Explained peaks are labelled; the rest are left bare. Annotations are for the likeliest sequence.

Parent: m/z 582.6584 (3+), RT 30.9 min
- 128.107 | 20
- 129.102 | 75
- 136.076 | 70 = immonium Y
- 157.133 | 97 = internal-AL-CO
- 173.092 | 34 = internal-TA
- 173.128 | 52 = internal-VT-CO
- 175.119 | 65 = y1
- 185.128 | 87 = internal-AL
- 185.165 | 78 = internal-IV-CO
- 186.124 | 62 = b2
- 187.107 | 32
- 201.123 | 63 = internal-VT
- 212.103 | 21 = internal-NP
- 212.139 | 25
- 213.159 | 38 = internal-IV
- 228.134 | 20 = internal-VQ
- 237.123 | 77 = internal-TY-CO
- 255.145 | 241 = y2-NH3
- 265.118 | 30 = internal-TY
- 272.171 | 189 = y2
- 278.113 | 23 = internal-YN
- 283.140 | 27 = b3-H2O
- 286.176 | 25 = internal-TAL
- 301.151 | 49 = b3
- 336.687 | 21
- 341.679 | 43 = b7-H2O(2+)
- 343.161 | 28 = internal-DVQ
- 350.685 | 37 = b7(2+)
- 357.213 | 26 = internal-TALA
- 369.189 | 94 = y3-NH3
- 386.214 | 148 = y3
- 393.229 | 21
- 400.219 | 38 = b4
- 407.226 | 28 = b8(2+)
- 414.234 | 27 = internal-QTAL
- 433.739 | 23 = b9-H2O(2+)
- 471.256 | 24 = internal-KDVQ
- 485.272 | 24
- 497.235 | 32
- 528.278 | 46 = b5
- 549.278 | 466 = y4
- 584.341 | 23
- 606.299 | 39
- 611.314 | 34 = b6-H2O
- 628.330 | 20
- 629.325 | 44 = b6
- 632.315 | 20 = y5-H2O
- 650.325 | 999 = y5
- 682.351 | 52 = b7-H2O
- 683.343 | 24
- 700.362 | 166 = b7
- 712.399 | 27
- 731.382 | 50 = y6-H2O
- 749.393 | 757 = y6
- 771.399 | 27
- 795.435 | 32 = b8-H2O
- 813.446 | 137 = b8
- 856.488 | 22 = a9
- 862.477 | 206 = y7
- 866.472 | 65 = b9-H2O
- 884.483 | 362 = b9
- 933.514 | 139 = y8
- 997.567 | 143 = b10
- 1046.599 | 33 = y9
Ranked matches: {"GKDVQTALAIVTYNPR": 0.99}
Modifications: none
Theoretical neutral mass: 1744.9472 Da
Mass error: +3.5 ppm
Backbone bonds with an ion: 14 of 15
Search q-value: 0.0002
Source protein: Large ribosomal subunit protein uL22 (rplV, C7GD00)
Position in protein: 44-59
Protein's organism: Roseburia intestinalis
Precursor neutral mass: 1744.953 Da
Residues whose order the peaks leave open: G1-K2

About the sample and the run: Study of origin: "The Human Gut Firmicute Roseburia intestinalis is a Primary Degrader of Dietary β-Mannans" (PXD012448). Organism: Roseburia intestinalis L1-82. The study asks how the gut Firmicute Roseburia intestinalis degrades dietary β-mannans. Cultures grown on YCFA with glucose or acetylated galactoglucomannan (AcGGM) as sole carbon source were compared by label-free proteomics of gel-fractionated proteins. Experimental condition: strain: L1-82; genome: PRJNA30005; medium: YCFA with 0.5% acetylated galactoglucomannan; time: mid-exponential phase. Digestion was done with trypsin. Run on Q Exactive, fragmented with HCD.